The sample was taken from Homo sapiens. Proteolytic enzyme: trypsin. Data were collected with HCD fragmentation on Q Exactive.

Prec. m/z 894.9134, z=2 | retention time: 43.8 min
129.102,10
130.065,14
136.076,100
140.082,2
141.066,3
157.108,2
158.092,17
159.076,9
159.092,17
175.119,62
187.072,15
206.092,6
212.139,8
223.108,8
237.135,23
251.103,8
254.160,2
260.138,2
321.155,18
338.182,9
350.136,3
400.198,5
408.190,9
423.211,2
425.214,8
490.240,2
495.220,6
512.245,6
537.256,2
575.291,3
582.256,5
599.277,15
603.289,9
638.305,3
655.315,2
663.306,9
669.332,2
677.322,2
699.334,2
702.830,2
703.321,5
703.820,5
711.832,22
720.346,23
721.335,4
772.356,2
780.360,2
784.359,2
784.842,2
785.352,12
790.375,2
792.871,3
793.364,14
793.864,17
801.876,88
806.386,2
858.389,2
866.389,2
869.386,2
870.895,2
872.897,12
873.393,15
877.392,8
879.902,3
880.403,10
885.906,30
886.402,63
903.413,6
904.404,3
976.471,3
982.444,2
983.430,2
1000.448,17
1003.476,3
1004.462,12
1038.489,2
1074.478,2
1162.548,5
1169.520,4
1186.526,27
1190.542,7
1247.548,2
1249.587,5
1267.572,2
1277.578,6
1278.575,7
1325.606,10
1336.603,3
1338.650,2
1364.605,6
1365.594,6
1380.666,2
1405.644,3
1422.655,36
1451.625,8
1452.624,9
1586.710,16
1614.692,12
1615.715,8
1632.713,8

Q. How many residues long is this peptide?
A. Residue count: 14.

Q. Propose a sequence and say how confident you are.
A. GEYPRWNTWSSSYR (very strong, 99%)

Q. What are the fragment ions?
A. y1 175.12; y2 338.18; y3 425.21; y4 512.25; y5 599.28; y6 785.35; y7 886.40; y8 1000.45; y9 1186.53; y11++ 720.35; y12++ 801.88; y13++ 866.39; b2 187.07; b3 350.14; b5 603.29; b7 903.41; b8 1004.46; b9 1190.54; b10 1277.58; b11 1364.61; b12 1451.63; b13 1614.69; y1-H2O 157.11; y1-NH3 158.09; y2-NH3 321.16; y3-NH3 408.19; y4-NH3 495.22; y5-NH3 582.26; y7-NH3 869.39; y8-H2O 982.44; y8-NH3 983.43; y9-NH3 1169.52; y10-NH3 1325.61; y10-NH3++ 663.31; y11-NH3 1422.66; y11-NH3++ 711.83; y12-H2O++ 792.87; y12-NH3++ 793.36; a2 159.08; a5 575.29; a9 1162.55; a11 1336.60; a13 1586.71; precursor-H2O++ 885.91; internal SY-CO 223.11; internal SY 251.10; internal PR 254.16; imm(Y) 136.08; imm(W) 159.09; y12-NH3++ 13C 793.86; b10 13C 1278.58; b12 13C 1452.62

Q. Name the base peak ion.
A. At m/z 136.076 the ion is imm(Y), which denotes the immonium ion of tyrosine.

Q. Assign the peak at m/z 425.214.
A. m/z 425.214 is labelled y3, which refers to the last 3 residues (SYR), charge 1+.

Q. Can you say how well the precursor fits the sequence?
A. Taking 894.9081 as the calculated m/z, the error equals +6.0 ppm.

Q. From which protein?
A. Beta-crystallin B1 (CRYBB1, P53674), residues 119 to 132.